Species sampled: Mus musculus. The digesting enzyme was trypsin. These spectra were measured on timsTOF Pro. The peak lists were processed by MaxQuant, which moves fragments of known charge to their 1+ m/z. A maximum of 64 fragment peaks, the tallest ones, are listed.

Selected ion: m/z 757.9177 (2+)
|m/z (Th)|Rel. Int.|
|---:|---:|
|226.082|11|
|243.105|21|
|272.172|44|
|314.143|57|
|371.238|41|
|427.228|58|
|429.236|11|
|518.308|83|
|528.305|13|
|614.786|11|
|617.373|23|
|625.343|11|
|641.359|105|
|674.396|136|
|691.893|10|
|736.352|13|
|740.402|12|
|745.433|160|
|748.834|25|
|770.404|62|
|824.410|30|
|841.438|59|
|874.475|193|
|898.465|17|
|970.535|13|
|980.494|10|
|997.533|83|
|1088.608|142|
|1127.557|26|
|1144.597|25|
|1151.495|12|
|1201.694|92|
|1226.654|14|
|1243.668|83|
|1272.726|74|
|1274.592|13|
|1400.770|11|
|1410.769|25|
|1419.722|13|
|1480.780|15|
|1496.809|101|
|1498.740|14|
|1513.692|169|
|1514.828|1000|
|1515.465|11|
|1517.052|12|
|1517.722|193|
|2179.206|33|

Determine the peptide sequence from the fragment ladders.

In neutral form, the 2+ precursor at m/z 757.9177 has a mass of 1513.821 Da.

Start at 19.018 (water plus a proton) and follow the y series from the C-terminus:
y2 272.172: +253.154 = a gap that fits P + R (order open)
y3 371.238: +99.066 = V
y4 518.308: +147.070 = F
y5 617.373: +99.065 = V
y6 674.396: +57.023 = G
y7 745.433: +71.037 = A
y8 874.475: +129.042 = E
y? 1088.608: +214.133 = a gap that fits L/I + T (order open)
y? 1201.694: +113.086 = L/I
y? 1272.726: +71.032 = A
y? 1400.770: +128.044 = Q
From the end of the y ladder to the whole peptide (MH+): 114.06 = N

b series | from N-terminus | start H+ (1.007):
b2 243.105: +242.098 = a gap that fits N + Q (order open)
b3 314.143: +71.038 = A
b4 427.228: +113.085 = L/I
b? 641.359: +214.131 = a gap that fits L/I + T (order open)
b? 770.404: +129.045 = E
b? 841.438: +71.034 = A
b? 898.465: +57.027 = G
b? 997.533: +99.068 = V
b? 1144.597: +147.064 = F
b? 1243.668: +99.071 = V
Last b ion to whole peptide (MH+, less water): 253.15 = a gap that fits P + R (order open)

Reading, N- to C-terminus: NQAL{214.131}EAGVFV{253.154} (unresolved stretches are given as masses). L = Leu or Ile.

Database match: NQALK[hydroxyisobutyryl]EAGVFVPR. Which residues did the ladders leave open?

- K[hydroxyisobutyryl]: calculated 214.132, observed 214.131
- PR: calculated 253.154, observed 253.154
Peptide mass: 1513.825 Da (calculated).

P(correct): 90%
Fragment assignments: b2-NH3 at 226.082; b2 at 243.105; y2 at 272.172; b3 at 314.143; y3 at 371.238; b4 at 427.228; y4 at 518.308; int. ALK[hydroxyisobutyryl]E at 528.305; y5 at 617.373; b5 at 641.359; y6 at 674.396; y12-H2O^2 at 691.893; y7 at 745.433; b6 at 770.404; b7-NH3 at 824.410; b7 at 841.438; y8 at 874.475; b8 at 898.465; b9-NH3 at 980.494; b9 at 997.533; y9 at 1088.608; b10-NH3 at 1127.557; b10 at 1144.597; y10 at 1201.694; b11 at 1243.668; y11 at 1272.726; y12 at 1400.770; precursor at 1514.828